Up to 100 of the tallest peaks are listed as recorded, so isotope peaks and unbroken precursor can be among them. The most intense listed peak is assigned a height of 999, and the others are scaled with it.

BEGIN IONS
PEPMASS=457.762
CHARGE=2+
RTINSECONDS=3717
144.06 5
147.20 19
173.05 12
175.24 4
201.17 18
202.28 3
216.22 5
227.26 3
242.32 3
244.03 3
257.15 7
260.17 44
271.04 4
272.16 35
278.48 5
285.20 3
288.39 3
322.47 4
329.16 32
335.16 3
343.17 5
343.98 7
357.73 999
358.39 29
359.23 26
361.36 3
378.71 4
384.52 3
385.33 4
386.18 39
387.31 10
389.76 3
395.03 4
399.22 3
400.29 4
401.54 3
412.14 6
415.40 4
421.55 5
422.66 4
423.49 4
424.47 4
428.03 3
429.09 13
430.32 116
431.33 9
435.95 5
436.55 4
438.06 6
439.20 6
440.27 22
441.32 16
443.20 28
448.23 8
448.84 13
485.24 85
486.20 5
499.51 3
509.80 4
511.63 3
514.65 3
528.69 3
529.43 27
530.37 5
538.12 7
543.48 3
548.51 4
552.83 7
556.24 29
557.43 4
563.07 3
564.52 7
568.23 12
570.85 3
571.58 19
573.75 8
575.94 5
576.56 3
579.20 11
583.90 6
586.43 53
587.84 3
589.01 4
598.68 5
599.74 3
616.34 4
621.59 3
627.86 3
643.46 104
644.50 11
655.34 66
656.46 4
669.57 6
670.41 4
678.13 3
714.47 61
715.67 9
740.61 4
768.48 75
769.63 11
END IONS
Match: [+43.0058]-DLGRAAIR
Posterior probability: 85%
Not ruled out: something else, probability 15%
Intensity explained: 22% | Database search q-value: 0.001 | Protein: Potassium-transporting ATPase ATP-binding subunit (kdpB, A0A1E7YQR0) | Taxon: Acidithiobacillus caldus | Observed mass: 913.509 Da
Peaks accounted for: b2 272.16, b3 329.16, y3 359.23, y4 430.32, y4 M+1 431.33, b4 485.24, b4 M+1 486.20, b5 556.24, b5 M+1 557.43, y5 586.43, y6 643.46, y6 M+1 644.50

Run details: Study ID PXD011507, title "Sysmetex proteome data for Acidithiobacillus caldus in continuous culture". Species: Acidithiobacillus caldus. Conditions of this sample: strain: DSM 8584; genome: GCF_000175575.2; setting: axenic continuous culture, 38 °C; medium: Mackintosh basal salt medium with 5 mM potassium tetrathionate, pH 2.0. The digesting enzyme was trypsin. The measurements used LTQ Orbitrap Elite as the mass spectrometer and CID for fragmentation. Fragment tolerance: 0.5 m/z.